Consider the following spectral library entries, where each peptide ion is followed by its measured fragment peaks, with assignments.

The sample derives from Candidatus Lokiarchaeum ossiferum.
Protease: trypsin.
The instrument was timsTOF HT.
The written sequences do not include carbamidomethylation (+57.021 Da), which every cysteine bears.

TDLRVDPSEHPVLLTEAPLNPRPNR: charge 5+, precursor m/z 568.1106
183.148 20.5
239.177 38.0
240.128 16.8
311.216 15.7
320.183 21.8 (y5^2)
346.140 16.0
350.693 21.4
377.206 16.4 (y6^2)
395.227 15.2
396.210 20.3
413.237 17.7
417.539 31.1
423.238 15.6
433.751 17.2 (y7^2)
439.269 15.4
440.233 28.2
443.566 15.3
462.273 22.1
467.740 19.6
473.770 24.8 (y8-NH3^2)
482.278 100.0 (y8^2)
482.774 18.3
484.267 17.3
484.289 19.8 (internal DLRV)
488.308 15.7
490.279 16.9
510.252 49.1
511.267 14.4
512.320 15.3
512.455 16.2
517.807 16.5 (y9^2)
518.299 39.6
550.813 35.0
554.348 15.2
558.799 17.6
559.312 38.0
571.352 15.7
575.762 16.4
575.776 34.9 (b10^2)
579.800 16.7
582.313 39.3 (y10^2)
582.822 44.7
599.315 17.7
602.809 19.8
603.342 30.6
605.328 18.2
609.325 15.0
622.347 38.5 (y5-NH3)
623.340 40.4
624.301 15.1 (b11^2)
625.283 14.9
625.400 29.3
626.997 24.4
631.289 14.1
632.841 66.0 (y11^2)
633.342 71.8 (y11^2 13C)
638.172 19.0
659.846 39.6
659.857 14.1
660.355 17.9
667.377 14.6
673.839 22.9 (b12^2)
674.345 29.0 (b12^2 13C)
674.355 17.3
681.382 18.0
685.617 27.3
700.350 15.4
700.361 79.6 (b6)
702.348 16.1
712.317 15.0
716.396 36.2
716.883 15.2
720.396 14.5
721.383 14.2 (b13-H2O^2)
722.381 14.5
722.404 37.3
723.384 16.8
730.391 41.4 (b13^2)
731.377 18.5
736.375 52.9 (y6-NH3)
737.445 15.9
738.412 15.6
745.924 17.4 (y13^2)
757.359 20.0
771.375 16.4
784.750 24.2
786.914 14.2 (b14^2)
823.452 23.0
824.422 15.1
828.442 18.3 (b15-H2O^2)
829.447 26.7
833.445 42.3
843.989 16.4 (y15^2)
850.472 33.5
851.493 14.9
893.474 20.3
932.484 14.2
1014.493 20.7
1029.500 18.8
1255.647 24.0
Posterior probability: 99%